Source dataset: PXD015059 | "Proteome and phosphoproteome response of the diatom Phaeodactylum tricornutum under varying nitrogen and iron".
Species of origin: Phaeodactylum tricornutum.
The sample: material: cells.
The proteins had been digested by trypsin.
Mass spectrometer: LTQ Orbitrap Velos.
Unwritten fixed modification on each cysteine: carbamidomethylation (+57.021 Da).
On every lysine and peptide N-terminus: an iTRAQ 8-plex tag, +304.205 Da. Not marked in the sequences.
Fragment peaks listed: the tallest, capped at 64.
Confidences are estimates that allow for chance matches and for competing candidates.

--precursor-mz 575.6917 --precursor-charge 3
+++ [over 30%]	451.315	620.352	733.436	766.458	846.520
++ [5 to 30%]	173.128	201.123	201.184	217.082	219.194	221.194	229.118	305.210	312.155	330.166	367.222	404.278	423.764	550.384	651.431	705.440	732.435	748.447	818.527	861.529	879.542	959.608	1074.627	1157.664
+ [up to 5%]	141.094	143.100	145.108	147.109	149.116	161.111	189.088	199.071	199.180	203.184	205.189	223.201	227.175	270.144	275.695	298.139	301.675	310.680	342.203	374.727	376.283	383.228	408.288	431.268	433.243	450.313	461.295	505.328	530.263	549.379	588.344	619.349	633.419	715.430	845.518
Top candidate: VTDLLLDTVK, probability 99%
Modified residues: only the fixed ones; Error: -0.7 ppm; Intensity explained: 83%; Protein: Aspartate kinase (PTTT1_LOCUS14574, A0A8J9T2L8); Protein positions: 79-88; Taxon: Phaeodactylum tricornutum; Residues whose order the peaks leave open: none
Ions assigned:
mz,ion
451.315,y1
550.384,y2
275.695,y2^2
651.431,y3
766.458,y4
879.542,y5
404.278,b1
505.328,b2
620.352,b3
733.436,b4
846.520,b5
959.608,b6
1074.627,b7
633.419,y3-18
748.447,y4-18
374.727,y4-18^2
861.529,y5-18
431.268,y5-18^2
715.430,b4-18
1157.664,b8-18
376.283,a1
705.440,a4
818.527,a5
173.128,int(TV-28)
189.088,int(TD-28)
199.071,int(TD-18)
199.180,int(LL-28)
201.123,int(TV)
217.082,int(TD)
227.175,int(LL)
229.118,int(DL)
312.155,int(TDL-18)
330.166,int(TDL)
342.203,int(DLL)
305.210,intact tag